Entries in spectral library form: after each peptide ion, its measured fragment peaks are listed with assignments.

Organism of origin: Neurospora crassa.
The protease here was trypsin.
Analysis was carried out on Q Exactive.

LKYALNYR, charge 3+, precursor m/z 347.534
110.0720 <582>
116.0710 <148>
120.0810 <579>
129.1020 <894>
130.0860 <290>
131.0810 <104>
136.0760 <1000> imm(Y)
147.1130 <496>
155.1170 <126>
157.1340 <126>
158.0920 <174> y(1)-NH3
166.0610 <173>
175.1190 <678> y(1)
201.1240 <123>
203.1180 <133>
204.1340 <144>
207.1130 <215>
209.1400 <123>
234.1240 <109>
235.1070 <134>
237.1340 <153>
251.1500 <376>
258.6810 <167>
262.1390 <225>
293.2220 <157>
322.1880 <113>
335.2070 <118>
338.1820 <406> y(2)
351.2020 <190>
363.2030 <112> KYA internal
391.1970 <302> LNY internal
407.2070 <163>
435.1980 <312> y(3)-NH3
452.2250 <615> y(3)
463.1920 <159>
565.3070 <127> y(4)
577.2840 <124>
636.3470 <194> y(5)
676.3480 <136>
799.4010 <105>
Confidence in the match: very high, 98%

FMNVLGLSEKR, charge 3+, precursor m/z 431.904
104.0530 <138> imm(M)
110.0720 <65>
116.0710 <120>
120.0810 <1000> imm(F)
129.1020 <247>
130.0860 <135>
136.0760 <155>
141.1020 <82>
143.0820 <78>
147.1130 <188>
158.0960 <127>
167.0810 <172>
169.0970 <66>
173.1280 <118> LS-CO internal
175.1190 <363> y(1)
185.0920 <73>
185.1650 <63>
186.1240 <427> NV-CO internal
187.1430 <81>
197.1280 <70>
200.1390 <78>
201.1230 <302> LS internal
203.1180 <786>
214.1190 <175> NV internal
246.0910 <234> MN internal
249.0980 <73>
251.1210 <291> a(2)
260.1970 <75>
288.2020 <80>
303.2140 <192> y(2)
320.1350 <113>
338.1450 <81>
401.2860 <163>
401.7420 <74> y(7)++
405.2240 <58>
519.2880 <173> y(4)
601.4010 <184>
632.3750 <61> y(5)
689.3940 <580> y(6)
802.4770 <422> y(7)
Confidence in the match: very high, 99%

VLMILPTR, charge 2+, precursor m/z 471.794
104.0530 <143> imm(M)
110.0720 <352>
120.0810 <293>
129.1020 <272>
130.0860 <121>
136.0760 <120>
147.1120 <127>
155.0810 <280>
158.0930 <81> y(1)-NH3
169.1330 <133>
173.1280 <76>
175.1190 <473> y(1)
183.1490 <160>
185.1650 <1000> a(2)
199.1810 <157> IL-CO internal
204.1340 <138>
213.1600 <607> b(2)
217.1370 <397> LM-CO internal
227.1760 <84> IL internal
245.1320 <188> LM internal
254.1500 <135>
270.1080 <116>
344.1980 <71> b(3)
356.1930 <346> y(3)-NH3
358.2140 <75> LMI internal
373.2190 <398> y(3)
396.1650 <106>
414.1740 <140>
430.2590 <76>
462.2670 <77>
486.3030 <486> y(4)
589.3300 <130>
599.3880 <549> y(5)
688.3970 <143>
715.4470 <117>
730.4270 <977> y(6)
789.4240 <72>
843.5120 <128> y(7)
844.4970 <166>
846.4660 <110>
Confidence in the match: very high, 99%

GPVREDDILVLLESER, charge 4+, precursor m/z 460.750
102.0550 <192> imm(E)
120.0810 <180>
127.0870 <69> a(2)
129.1020 <116>
136.0760 <94>
158.0920 <131> y(1)-NH3
169.1340 <164> PV-CO internal
170.0600 <74>
173.1280 <68>
175.1190 <601> y(1)
184.0730 <211>
185.1650 <76>
197.1280 <316> PV internal
199.0720 <71> ES-H2O internal
199.1800 <142>
215.1390 <78> LE-CO internal
217.0820 <84> ES internal
243.1330 <72> LE internal
304.1620 <76> y(2)
361.1950 <242>
385.1740 <70> b(7)++
391.1930 <663> y(3)
419.2080 <102>
427.7220 <249>
441.7190 <91> b(8)++
442.2930 <86>
484.2640 <79>
502.2240 <269> y(4)-H2O
503.2200 <84>
520.2360 <1000> y(4)
633.3200 <653> y(5)
654.3180 <89> b(6)
746.4050 <164> y(6)
769.3460 <712> b(7)
882.4300 <810> b(8)
967.5190 <170> a(9)
981.5000 <80>
995.5140 <690> b(9)
1066.5830 <96> a(10)
1094.5820 <192> b(10)
Confidence in the match: very high, 99%